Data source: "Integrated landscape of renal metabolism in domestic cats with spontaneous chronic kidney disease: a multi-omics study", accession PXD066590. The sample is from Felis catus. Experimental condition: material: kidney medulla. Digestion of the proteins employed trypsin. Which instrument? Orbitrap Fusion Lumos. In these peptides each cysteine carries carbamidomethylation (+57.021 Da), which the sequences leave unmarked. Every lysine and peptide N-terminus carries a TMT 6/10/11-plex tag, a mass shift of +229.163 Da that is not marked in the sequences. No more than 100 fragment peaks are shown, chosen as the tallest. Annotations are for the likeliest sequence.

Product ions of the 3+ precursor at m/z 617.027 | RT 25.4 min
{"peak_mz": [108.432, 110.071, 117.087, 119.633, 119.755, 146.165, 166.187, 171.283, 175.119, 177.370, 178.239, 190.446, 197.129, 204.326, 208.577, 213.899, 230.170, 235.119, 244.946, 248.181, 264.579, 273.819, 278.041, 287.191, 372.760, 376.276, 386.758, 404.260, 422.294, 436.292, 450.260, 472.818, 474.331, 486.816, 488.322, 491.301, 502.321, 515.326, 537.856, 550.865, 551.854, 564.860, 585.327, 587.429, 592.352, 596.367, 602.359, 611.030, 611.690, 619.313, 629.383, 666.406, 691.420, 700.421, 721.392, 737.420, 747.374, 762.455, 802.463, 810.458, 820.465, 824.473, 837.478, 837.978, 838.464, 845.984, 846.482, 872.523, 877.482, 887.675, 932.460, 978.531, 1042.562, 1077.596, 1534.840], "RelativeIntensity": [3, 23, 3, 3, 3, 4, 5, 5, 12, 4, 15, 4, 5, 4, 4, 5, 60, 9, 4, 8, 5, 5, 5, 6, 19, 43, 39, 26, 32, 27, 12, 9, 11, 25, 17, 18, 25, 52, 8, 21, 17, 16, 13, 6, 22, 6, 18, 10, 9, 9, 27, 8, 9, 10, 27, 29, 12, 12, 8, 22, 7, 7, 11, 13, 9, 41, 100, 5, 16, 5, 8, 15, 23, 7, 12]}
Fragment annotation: y1 +R at 175.119 | y6 at 619.313 | y7 +Q at 747.374 | y10 +PVV at 1042.562 | y11²⁺ +K at 700.421 | b1 +G at 287.191 | b2 +Y at 450.260 | b3²⁺ +K at 404.260 | b5²⁺ +PV at 502.321 | b6²⁺ +V at 551.854 | b8²⁺ +QT at 666.406 | b11²⁺ +TGN at 802.463 | b12²⁺ +A at 837.978 | parent-H2O³⁺ at 611.030 | whole tag at 230.170
Candidates, best first:
* GYKPVVQTTGNAR	99%
Modified residues: only the fixed ones
Monoisotopic mass: 1848.0623 Da
Intensity explained: 22%
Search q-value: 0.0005
Taxon: Felis catus